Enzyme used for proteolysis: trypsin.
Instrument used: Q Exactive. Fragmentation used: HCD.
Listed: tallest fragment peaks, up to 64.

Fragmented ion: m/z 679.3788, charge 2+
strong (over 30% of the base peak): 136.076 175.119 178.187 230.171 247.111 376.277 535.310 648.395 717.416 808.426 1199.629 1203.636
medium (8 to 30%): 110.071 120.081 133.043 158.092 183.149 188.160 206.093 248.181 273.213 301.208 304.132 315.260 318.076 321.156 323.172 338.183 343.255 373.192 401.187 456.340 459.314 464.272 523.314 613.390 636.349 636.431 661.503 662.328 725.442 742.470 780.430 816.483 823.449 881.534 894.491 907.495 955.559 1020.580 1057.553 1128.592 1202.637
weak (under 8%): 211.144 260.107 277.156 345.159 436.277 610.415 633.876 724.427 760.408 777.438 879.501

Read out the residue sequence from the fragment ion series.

Precursor m/z 679.3788, charge 2+, neutral mass 1356.743 Da.

The y-ion series, read from the C-terminus, with a start of 19.018 (water plus a proton):
y1 175.119: +156.101 = R
y2 338.183: +163.064 = Y
y ion 823.449: +485.266 = an open gap
y ion 894.491: +71.042 = A
y ion 1057.553: +163.062 = Y
How far from the last y ion to MH+? 300.20 = A with the terminal +229.16

b series, read from the N-terminus, starting from a proton (1.007):
b1 301.208: +300.201 = A with the terminal +229.16
b2 464.272: +163.064 = Y
b3 535.310: +71.038 = A
b4 648.395: +113.085 = L/I
b5 808.426: +160.031 = C(+57.02)
b6 907.495: +99.069 = V
b7 1020.580: +113.085 = L/I
MH+ minus water minus the last b ion: 319.16 = a mass that would fit R + Y

This spectrum was matched to (+229.16)-AYALC(+57.02)VLYR, which has a computed mass of 1356.743 Da. Note that the steps do not separate L from I.

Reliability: secure, 99%
Fragment assignments: [(133.043, "immonium C(cam)"), (136.076, "immonium Y"), (158.092, "y1-NH3"), (175.119, "y1"), (230.171, "whole tag"), (273.213, "a1"), (301.208, "b1"), (321.156, "y2-NH3"), (338.183, "y2"), (345.159, "int(ALC(+57.02))"), (373.192, "int(LC(+57.02)V)"), (436.277, "a2"), (464.272, "b2"), (535.310, "b3"), (648.395, "b4"), (780.430, "a5"), (808.426, "b5"), (823.449, "y6"), (879.501, "a6"), (894.491, "y7"), (907.495, "b6"), (1020.580, "b7"), (1057.553, "y8")]